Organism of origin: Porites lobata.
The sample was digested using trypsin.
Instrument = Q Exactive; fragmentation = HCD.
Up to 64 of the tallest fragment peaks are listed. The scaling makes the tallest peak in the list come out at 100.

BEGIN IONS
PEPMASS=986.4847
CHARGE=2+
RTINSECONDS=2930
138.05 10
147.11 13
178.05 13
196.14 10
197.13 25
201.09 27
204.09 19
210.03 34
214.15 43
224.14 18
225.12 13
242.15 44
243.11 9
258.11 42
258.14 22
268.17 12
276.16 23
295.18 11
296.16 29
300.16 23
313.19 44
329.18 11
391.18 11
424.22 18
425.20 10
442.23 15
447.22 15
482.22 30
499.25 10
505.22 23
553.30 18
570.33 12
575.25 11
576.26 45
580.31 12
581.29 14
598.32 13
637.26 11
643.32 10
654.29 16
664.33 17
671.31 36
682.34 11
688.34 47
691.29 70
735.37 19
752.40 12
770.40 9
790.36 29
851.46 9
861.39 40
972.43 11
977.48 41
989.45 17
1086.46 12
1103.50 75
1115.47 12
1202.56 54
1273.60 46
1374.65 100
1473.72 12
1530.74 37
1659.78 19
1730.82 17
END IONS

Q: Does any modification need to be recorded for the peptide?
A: No modification to report.

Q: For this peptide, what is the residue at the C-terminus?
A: Lysine (K)

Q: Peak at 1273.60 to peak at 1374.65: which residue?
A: The gap equals 101.05 and corresponds to threonine (T), which has a residue mass of 101.05.

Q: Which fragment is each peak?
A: y1 +K = 147.11 | y2 +E = 276.16 | y3 +D = 391.18 | y4 +N = 505.22 | y5 +A = 576.26 | y6 +D = 691.29 | y7 +V = 790.36 | y8 +A = 861.39 | y9 +Q = 989.45 | y10 +N = 1103.50 | y11 +V = 1202.56 | y12 +A = 1273.60 | y13 +T = 1374.65 | y14 +V = 1473.72 | y15 +G = 1530.74 | y16 +E = 1659.78 | y17 +A = 1730.82 | b2 +QL = 242.15 | b3 +A = 313.19 | b4 +E = 442.23 | b5 +G = 499.25 | b6 +V = 598.32 | b8 +TA = 770.40 | y2-H2O = 258.14 | y9-NH3 = 972.43 | y10-NH3 = 1086.46 | b2-H2O = 224.14 | b2-NH3 = 225.12 | b3-H2O = 295.18 | b3-NH3 = 296.16 | b4-H2O = 424.22 | b4-NH3 = 425.20 | b5-NH3 = 482.22 | b6-H2O = 580.31 | b6-NH3 = 581.29 | b7-NH3 = 682.34 | b8-H2O = 752.40 | b9-H2O = 851.46 | a2 = 214.15 | a6 = 570.33 | precursor-H2O++ = 977.48 | AE internal = 201.09 | NQ internal = 243.11 | AEG internal = 258.11 | GVTA internal = 329.18

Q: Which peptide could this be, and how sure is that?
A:
  QLAEGVTAVNQAVDANDEK, probability 99%

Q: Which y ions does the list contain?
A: y1, y2, y3, y4, y5, y6, y7, y8, y9, y10, y11, y12, y13, y14, y15, y16 and y17.

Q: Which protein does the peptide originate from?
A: Ras GTPase-activating-like protein IQGAP1 (PLOB_00007176, A0ABN8QJB1), residues 635 to 653.

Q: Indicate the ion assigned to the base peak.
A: For m/z 1374.65, the assignment is y13: the last 13 residues (TAVNQAVDANDEK), charge 1+.